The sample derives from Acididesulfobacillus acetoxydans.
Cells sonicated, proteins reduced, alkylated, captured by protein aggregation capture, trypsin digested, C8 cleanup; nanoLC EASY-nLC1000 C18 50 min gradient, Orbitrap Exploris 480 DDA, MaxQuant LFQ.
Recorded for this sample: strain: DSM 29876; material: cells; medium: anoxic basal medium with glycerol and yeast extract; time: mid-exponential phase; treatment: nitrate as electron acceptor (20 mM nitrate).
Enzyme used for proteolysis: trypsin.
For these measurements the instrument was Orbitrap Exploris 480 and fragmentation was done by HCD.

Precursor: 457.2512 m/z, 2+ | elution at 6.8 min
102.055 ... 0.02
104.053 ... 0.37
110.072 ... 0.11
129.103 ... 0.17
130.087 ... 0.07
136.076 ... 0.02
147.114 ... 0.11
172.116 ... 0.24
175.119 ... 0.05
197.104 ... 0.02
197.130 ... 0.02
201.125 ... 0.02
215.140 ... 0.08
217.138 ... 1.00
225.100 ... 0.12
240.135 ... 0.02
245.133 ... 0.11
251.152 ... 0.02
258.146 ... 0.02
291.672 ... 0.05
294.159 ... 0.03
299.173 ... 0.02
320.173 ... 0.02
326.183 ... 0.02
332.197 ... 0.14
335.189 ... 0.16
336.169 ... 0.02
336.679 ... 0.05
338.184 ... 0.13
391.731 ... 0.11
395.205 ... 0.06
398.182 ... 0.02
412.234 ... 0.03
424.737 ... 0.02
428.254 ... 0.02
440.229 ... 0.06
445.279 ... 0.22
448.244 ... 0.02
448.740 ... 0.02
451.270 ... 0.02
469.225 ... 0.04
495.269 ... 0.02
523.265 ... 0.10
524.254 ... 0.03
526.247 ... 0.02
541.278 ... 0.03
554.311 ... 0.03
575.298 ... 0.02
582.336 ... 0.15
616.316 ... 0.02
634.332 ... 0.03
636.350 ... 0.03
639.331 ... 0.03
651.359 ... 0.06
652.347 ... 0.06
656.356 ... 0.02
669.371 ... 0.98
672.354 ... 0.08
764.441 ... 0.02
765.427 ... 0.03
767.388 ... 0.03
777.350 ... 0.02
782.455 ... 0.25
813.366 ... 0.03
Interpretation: MISHLGQK
Estimated confidence: firm, 99%
Modifications: none
Molecular formula: C39H68N12O11S
Monoisotopic mass: 912.4851 Da
Error: +3.0 ppm
Cleavages seen: 7 of 7
Protein match: RmlC-like jelly roll fold (DEACI_1730, A0A8S0Y3Z5)
Residues: 126-133
Taxon: Acididesulfobacillus acetoxydans
Stretches of unproven order: none
Fragment matches: {"imm M": 104.053, "imm H": 110.072, "y1-H2O": 129.103, "y1-NH3": 130.087, "y1": 147.114, "internal SH-CO": 197.104, "internal IS": 201.125, "a2": 217.138, "internal SH": 225.100, "b2": 245.133, "internal HL": 251.152, "y2-NH3": 258.146, "y5++": 291.672, "internal LGQ": 299.173, "b6++": 320.173, "y6-H2O++": 326.183, "y3": 332.197, "y6++": 335.189, "internal ISH": 338.184, "y7++": 391.731, "internal SHLG": 395.205, "y4-NH3": 428.254, "y4": 445.279, "p-H2O++": 448.244, "p-NH3++": 448.740, "internal ISHL": 451.270, "b4": 469.225, "y5": 582.336, "b6": 639.331, "y6-H2O": 651.359, "y6-NH3": 652.347, "y6": 669.371, "y7-H2O": 764.441, "y7-NH3": 765.427, "b7": 767.388, "y7": 782.455}